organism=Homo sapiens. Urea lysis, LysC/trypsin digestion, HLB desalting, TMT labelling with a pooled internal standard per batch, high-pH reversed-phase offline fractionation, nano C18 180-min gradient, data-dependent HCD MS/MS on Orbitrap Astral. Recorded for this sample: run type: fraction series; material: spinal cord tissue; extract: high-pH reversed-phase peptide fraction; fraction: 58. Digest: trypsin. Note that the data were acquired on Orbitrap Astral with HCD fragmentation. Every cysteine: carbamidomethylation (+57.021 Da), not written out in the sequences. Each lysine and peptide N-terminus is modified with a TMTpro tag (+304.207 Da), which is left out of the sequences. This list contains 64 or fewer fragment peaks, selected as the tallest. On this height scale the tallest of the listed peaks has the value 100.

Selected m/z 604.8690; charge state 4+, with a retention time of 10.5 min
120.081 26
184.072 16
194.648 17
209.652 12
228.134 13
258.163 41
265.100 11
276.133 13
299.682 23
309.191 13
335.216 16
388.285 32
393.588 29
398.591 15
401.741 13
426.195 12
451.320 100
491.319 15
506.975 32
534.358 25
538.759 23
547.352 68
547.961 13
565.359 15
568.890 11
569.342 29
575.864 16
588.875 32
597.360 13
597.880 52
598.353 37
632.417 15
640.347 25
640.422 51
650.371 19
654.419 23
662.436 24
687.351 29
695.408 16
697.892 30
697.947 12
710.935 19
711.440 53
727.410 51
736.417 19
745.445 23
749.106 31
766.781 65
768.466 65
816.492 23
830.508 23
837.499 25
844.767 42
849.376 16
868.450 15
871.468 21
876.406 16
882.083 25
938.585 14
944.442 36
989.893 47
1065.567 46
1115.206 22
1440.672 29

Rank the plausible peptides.
KGWLTINNIGIM(ox)K [0.99]

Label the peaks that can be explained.
ion	m/z
y2(2+)	299.682
y1	451.320
y2-64	534.358
b4(2+)	547.352
b5-18(2+)	588.875
b5(2+)	597.880
y2	598.353
b6(2+)	654.419
y3	711.440
y4	768.466
b9-17(2+)	816.492

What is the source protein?
Dynamin-1 (DNM1, Q05193), residues 523 to 535.